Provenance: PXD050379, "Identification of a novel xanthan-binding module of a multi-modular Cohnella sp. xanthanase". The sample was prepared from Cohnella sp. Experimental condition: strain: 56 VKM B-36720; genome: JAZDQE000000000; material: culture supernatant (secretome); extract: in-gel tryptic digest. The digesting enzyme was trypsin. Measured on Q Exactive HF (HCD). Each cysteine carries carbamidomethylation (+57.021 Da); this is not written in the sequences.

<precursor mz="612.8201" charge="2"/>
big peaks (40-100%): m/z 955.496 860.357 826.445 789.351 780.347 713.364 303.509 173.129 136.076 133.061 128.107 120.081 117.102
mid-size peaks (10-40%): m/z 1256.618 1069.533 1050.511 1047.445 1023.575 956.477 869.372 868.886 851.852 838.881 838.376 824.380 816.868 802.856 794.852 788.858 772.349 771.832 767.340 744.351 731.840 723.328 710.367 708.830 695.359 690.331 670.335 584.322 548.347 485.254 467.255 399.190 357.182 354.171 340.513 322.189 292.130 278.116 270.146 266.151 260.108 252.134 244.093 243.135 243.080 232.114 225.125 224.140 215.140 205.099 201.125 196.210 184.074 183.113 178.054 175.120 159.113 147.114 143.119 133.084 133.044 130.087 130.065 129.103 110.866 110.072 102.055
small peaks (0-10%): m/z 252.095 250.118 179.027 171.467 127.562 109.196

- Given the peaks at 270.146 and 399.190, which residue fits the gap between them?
  The gap equals 129.044 and corresponds to glutamate (E), which has a residue mass of 129.043.

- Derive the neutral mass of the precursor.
  Taking the proton mass 1.00728 off the m/z and then multiplying by 2 gives 1223.626 Da.

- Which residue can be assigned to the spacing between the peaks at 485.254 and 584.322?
  The spacing comes out at 99.068. That corresponds to valine (V), residue mass 99.068.

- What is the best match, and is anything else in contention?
  1. [Acetyl]-LNELEVYFR [90%]

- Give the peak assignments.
  175.120 is y1, 322.189 is y2, 485.254 is y3, 584.322 is y4, 713.364 is y5, 357.182 is y5^2, 826.445 is y6, 955.496 is y7, 1069.533 is y8, 270.146 is b2, 399.190 is b3, 1050.511 is b8, 695.359 is y5-H2O, 252.134 is b2-H2O, 128.107 is a1, 102.055 is imm E, 120.081 is imm F, 136.076 is imm Y

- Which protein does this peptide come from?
  Putative dehydrogenase (DFP98_10631, A0A3D9KCA1, Cohnella phaseoli), residues 296 to 304; it is shared, with other genes numbering 1.

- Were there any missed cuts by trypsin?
  Missed sites: 0.